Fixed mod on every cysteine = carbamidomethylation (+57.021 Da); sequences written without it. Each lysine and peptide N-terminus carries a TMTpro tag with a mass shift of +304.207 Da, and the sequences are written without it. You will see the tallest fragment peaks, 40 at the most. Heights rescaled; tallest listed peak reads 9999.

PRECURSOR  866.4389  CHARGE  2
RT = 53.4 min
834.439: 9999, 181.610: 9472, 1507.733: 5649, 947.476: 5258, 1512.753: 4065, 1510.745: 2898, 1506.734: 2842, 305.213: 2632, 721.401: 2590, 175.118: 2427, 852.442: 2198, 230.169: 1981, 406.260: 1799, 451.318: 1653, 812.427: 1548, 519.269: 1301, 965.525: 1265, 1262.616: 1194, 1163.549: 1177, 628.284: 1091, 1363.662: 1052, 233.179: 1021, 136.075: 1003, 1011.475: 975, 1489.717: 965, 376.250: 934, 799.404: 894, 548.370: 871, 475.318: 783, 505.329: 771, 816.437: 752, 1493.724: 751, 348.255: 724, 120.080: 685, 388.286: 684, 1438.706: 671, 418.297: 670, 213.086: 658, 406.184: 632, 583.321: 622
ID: TVTDMLM(ox)TICAR, probability 99%
Formula: C65[13C]7H127N17[15N]2O23S3 | Error: -3.3 ppm | Cleavages seen: 8 of 11 | From protein: Talin-1 (TLN1, Q9Y490) | Residues: 107-118 | Residues the ladder does not order: T3-D4, M7-T8, C10-A11
Fragment annotation: y1 at 175.12, intact tag at 305.21, y3 at 406.18, b1 at 406.26, b2 at 505.33, y4 at 519.27, b4 at 721.40, y7-CH4SO at 816.44, b5-H2O at 834.44, b5 at 852.44, y8-CH4SO at 947.48, b6 at 965.53, y8 at 1011.48, y10-CH4SO at 1163.55, y11-CH4SO at 1262.62

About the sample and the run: The biological material was derived from Homo sapiens. Conditions of this sample: material: Merkel cell carcinoma cells. Proteins were cut into peptides with trypsin. Which instrument and fragmentation? Orbitrap Eclipse and HCD.